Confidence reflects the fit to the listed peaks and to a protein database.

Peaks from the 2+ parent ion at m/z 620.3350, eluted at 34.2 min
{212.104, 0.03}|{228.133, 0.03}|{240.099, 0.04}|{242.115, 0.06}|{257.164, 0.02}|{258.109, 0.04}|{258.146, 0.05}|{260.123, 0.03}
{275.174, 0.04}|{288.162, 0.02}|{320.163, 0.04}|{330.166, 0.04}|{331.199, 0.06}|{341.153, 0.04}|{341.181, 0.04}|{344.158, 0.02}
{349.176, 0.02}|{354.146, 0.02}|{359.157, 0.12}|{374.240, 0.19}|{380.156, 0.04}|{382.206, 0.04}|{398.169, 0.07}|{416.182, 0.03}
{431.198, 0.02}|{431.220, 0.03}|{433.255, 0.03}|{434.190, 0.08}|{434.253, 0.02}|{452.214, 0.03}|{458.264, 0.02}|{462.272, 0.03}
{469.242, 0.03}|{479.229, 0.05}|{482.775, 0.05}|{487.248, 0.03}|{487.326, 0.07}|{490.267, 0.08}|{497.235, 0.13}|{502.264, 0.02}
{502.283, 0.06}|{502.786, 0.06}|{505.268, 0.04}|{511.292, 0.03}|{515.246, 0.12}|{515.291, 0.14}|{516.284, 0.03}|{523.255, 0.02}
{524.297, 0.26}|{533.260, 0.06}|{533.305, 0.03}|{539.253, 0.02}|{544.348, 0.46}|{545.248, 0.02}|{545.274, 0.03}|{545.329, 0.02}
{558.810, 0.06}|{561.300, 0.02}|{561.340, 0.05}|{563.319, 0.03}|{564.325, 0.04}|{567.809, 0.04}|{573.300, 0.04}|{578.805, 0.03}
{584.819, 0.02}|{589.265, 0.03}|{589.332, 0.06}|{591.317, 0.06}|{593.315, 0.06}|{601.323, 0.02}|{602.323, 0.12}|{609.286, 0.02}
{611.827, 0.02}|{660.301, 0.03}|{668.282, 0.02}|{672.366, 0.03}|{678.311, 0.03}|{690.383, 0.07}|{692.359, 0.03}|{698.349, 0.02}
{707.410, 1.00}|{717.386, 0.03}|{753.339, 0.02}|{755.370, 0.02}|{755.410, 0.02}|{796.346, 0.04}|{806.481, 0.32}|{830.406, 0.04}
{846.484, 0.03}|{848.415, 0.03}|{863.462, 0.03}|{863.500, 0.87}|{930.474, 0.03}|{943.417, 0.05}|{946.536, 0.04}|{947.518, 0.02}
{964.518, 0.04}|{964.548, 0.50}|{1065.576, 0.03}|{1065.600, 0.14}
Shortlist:
1. SSTTGVYGLVQK (prob. 99%)
Mods: none | Calculated monoisotopic mass: 1238.6507 Da | Precursor error: +3.9 ppm | Bonds covered: 9 of 11 | Order taken from the database: Q11-K12
Identified fragments: 228.133 = int VQ, 242.115 = int TTG-H2O, 258.109 = b3-H2O, 258.146 = y2-NH3, 260.123 = int TTG, 275.174 = y2, 320.163 = int GVY, 359.157 = b4-H2O, 374.240 = y3, 416.182 = b5-H2O, 434.190 = b5, 482.775 = y9^2, 487.326 = y4, 515.246 = b6-H2O, 524.297 = y10-H2O^2, 533.260 = b6, 533.305 = y10^2, 544.348 = y5, 567.809 = y11-H2O^2, 611.827 = precursor-NH3^2, 678.311 = b7-H2O, 690.383 = y6-NH3, 707.410 = y6, 753.339 = b8, 806.481 = y7, 846.484 = y8-NH3, 848.415 = b9-H2O, 863.500 = y8, 946.536 = y9-H2O, 947.518 = y9-NH3, 964.548 = y9, 1065.600 = y10

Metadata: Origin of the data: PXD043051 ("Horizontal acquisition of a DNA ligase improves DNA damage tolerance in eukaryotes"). The sample was prepared from Adineta vaga. Experimental condition: material: whole animal soluble protein extract. The peptides come from proteins digested with trypsin. These spectra were measured on timsTOF Pro.